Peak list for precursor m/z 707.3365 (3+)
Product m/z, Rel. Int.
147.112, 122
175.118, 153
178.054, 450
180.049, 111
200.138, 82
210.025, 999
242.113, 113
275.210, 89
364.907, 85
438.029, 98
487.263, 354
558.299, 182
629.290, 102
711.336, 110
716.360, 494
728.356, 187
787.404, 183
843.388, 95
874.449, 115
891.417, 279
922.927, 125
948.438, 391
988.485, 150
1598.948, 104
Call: EVREDVYGPSGGSAGTAPSQR
Confidence: 0.99
Mods: none
Molecular formula: C87H138N28O34
Error: -2.5 ppm
Backbone bonds with an ion: 11 of 20
Precursor neutral mass: 2118.988 Da
Residues the ladder does not order: E1-D5, P9-S10, G15-T16, P18-Q20
Matched peaks: 175.118 y_1, 242.113 int. GPS, 487.263 y_4, 558.299 y_5, 629.290 b_5, 711.336 b_6-NH3, 716.360 y_7, 728.356 b_6, 787.404 y_8, 874.449 y_9, 891.417 b_7, 948.438 b_8, 988.485 y_11

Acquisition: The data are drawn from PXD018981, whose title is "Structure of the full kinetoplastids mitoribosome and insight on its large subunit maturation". The study covers Leishmania tarentolae and Trypanosoma cruzi cruzi. Digested with trypsin. The mass spectrometer used was Q Exactive, with HCD as the fragmentation method.